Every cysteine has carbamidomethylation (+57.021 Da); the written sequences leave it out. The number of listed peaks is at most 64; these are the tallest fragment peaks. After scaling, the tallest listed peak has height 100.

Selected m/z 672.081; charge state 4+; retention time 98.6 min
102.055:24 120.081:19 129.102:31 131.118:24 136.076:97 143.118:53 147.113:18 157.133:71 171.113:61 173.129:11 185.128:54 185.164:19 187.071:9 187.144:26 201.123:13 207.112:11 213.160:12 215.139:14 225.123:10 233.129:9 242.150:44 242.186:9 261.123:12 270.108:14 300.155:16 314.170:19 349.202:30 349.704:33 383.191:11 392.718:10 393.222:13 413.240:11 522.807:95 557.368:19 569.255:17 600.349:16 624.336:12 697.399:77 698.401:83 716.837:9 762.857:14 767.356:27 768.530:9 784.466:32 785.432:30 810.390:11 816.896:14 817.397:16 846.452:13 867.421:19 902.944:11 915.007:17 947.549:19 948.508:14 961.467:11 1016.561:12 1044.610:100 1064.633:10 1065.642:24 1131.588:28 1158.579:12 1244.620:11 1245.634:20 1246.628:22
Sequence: LQPGDIADAATVTDDQIHEAFDKSK, probability 90%
Matched intensity: 16%; Precursor neutral mass: 2684.295 Da
Labelled peaks:
102.06 immonium E
120.08 immonium F
129.10 y1-H2O
147.11 y1
225.12 b2-NH3
242.15 b2
624.34 b6
716.84 y12++
767.36 y13++
816.90 y14++
817.40 y14++ isotope
867.42 y15++
902.94 y16++
961.47 y8
Probable co-eluting peptide: ALEVIKLPEAYSPSIQPR (3+, m/z 671.05): b2 185.13, b3 314.17, b4 413.24, y5 600.35, y6 697.40, b10 1064.63, y11 1244.62

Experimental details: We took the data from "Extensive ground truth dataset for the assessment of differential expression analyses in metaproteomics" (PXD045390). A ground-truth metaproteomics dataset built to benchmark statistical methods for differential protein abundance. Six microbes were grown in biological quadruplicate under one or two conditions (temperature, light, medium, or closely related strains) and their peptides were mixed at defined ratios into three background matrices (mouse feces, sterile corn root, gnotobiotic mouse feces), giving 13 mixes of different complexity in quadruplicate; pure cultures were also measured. The enzyme used for digestion was trypsin. Note that the data were acquired on Orbitrap Exploris 480 with HCD fragmentation.